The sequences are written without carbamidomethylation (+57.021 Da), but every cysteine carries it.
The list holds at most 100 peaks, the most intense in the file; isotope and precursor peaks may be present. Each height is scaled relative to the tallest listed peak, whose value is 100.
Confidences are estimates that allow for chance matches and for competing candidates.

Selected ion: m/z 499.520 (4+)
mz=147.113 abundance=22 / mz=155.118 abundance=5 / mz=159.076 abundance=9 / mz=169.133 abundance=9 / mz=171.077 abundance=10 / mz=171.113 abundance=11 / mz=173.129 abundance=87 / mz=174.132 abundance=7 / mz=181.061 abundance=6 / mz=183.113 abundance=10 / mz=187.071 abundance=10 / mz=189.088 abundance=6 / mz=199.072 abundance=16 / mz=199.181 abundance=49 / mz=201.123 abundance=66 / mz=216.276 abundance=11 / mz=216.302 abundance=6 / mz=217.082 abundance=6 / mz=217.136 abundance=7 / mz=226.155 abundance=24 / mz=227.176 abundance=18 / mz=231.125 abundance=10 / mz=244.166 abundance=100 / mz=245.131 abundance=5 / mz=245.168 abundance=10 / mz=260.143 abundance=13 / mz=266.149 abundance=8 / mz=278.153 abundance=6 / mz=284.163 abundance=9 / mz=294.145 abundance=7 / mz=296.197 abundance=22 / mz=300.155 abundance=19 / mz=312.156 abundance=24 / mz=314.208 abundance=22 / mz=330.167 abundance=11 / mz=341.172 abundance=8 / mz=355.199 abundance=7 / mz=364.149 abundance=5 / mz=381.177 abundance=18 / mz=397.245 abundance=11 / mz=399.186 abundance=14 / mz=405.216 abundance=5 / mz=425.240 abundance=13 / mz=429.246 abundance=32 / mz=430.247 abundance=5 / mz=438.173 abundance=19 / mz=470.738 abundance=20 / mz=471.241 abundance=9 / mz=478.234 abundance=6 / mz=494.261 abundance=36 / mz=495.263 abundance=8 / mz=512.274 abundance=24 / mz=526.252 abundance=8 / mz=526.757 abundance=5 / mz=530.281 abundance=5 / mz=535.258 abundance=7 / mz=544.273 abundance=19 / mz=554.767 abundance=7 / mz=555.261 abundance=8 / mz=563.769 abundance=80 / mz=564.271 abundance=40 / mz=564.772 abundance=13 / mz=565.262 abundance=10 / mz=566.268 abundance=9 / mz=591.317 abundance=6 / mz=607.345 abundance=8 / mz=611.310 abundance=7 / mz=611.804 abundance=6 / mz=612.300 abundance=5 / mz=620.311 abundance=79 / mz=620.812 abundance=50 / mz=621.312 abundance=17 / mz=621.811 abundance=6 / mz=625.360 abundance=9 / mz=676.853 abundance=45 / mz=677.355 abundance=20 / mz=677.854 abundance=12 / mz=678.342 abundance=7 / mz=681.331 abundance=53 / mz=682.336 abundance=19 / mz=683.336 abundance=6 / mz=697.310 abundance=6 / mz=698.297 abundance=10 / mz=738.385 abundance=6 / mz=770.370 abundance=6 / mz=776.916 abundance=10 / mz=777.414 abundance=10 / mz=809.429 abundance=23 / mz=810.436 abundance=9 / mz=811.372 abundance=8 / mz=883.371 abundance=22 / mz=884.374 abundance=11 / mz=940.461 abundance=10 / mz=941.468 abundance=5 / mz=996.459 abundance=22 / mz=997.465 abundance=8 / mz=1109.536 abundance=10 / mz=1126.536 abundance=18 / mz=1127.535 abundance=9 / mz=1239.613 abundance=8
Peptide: ESIISIILGEMKHDGQPK
Match confidence: 99%
Alternative assignments: none found
Formula: C87H147N23O28S
Monoisotopic mass: 1994.0507 Da
Matched intensity: 79%
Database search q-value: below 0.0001
From protein: Tegumental antigen (EmuJ_001001400, A0A068YJ49)
Residues: 95-112
Residues whose order the peaks leave open: E1-S2, G15-Q16
Peak identities:
ion	m/z
y1	147.113
internal-GE-CO	159.076
internal-LG	171.113
internal-SI-CO	173.129
internal-SI-CO+i	174.132
internal-SI-H2O	183.113
internal-GE	187.071
a2	189.088
b2-H2O	199.072
internal-II-CO	199.181
internal-SI	201.123
b2	217.082
y2-H2O	226.155
internal-II	227.176
y2	244.166
y2+i	245.168
internal-MK	260.143
internal-SII-H2O	296.197
internal-LGE	300.155
b3-H2O	312.156
internal-SII	314.208
b3	330.167
y6²⁺	341.172
y3-NH3	355.199
y7²⁺	405.216
b4-H2O	425.240
y4	429.246
y4+i	430.247
internal-HDGQ	438.173
y8²⁺	470.738
y8²⁺+i	471.241
b5-H2O	512.274
b5	530.281
y9²⁺	535.258
y5	544.273
y10-H2O²⁺	554.767
y10-NH3²⁺	555.261
y10²⁺	563.769
y10²⁺+i	564.271
y10²⁺+2i	564.772
y11-H2O²⁺	611.310
y11-NH3²⁺	611.804
y11-NH3²⁺+i	612.300
y11²⁺	620.311
y11²⁺+i	620.812
y11²⁺+2i	621.312
y11²⁺+3i	621.811
b6-H2O	625.360
y12²⁺	676.853
y12²⁺+i	677.355
y12²⁺+2i	677.854
y6	681.331
y6+i	682.336
y6+2i	683.336
y14²⁺	776.916
y14²⁺+i	777.414
y7	809.429
y7+i	810.436
y8	940.461
y8+i	941.468
y10	1126.536
y10+i	1127.535
y11	1239.613

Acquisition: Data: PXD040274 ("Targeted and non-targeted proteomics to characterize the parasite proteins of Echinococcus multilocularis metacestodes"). Source species: Echinococcus multilocularis. The sample: material: metacestode vesicle tissue; method: nanoLC C18, Q Exactive, data-dependent label-free. The protein sample was treated with trypsin for digestion. For these spectra the fragmentation method was HCD.